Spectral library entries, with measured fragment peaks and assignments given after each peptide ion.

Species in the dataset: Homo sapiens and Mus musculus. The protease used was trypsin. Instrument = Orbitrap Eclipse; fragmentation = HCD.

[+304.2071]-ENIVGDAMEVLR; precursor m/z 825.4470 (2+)
120.081 [111] / 136.075 [93] / 149.571 [73] / 149.580 [92] / 149.585 [94] / 149.590 [172]
149.595 [212] / 149.599 [177] / 149.604 [477] / 149.609 [575] / 149.615 [288] / 149.619 [206]
149.624 [216] / 149.629 [110] / 149.633 [102] / 149.642 [72] / 175.119 [449] [y1] / 181.477 [993]
199.108 [125] / 227.102 [343] / 228.134 [80] / 230.170 [98] / 233.180 [143] / 305.214 [139] [tag ion]
326.171 [72] / 332.127 [72] [int AME] / 371.214 [502] / 380.730 [104] / 387.271 [190] [y3] / 413.759 [98]
414.260 [124] / 427.756 [170] / 434.256 [133] [b1] / 442.273 [274] / 451.320 [204] / 463.275 [105]
463.776 [130] / 491.787 [93] / 492.287 [208] / 526.798 [77] / 548.300 [189] [b2] / 555.357 [82]
633.390 [80] [a3] / 647.355 [86] [y5] / 661.384 [303] [b3] / 707.352 [96] / 718.391 [999] [y6] / 741.422 [165]
760.453 [108] [b4] / 855.507 [83] / 890.440 [128] [y8] / 925.542 [71] / 926.544 [71] / 932.501 [129] [b6]
989.507 [207] [y9] / 1003.538 [76] [b7] / 1097.609 [135] / 1102.591 [125] [y10] / 1199.611 [71] [y11-NH3] / 1216.635 [209] [y11]
1472.721 [78] / 1488.749 [393] / 1492.762 [197] / 1493.762 [316]
Posterior probability: 99%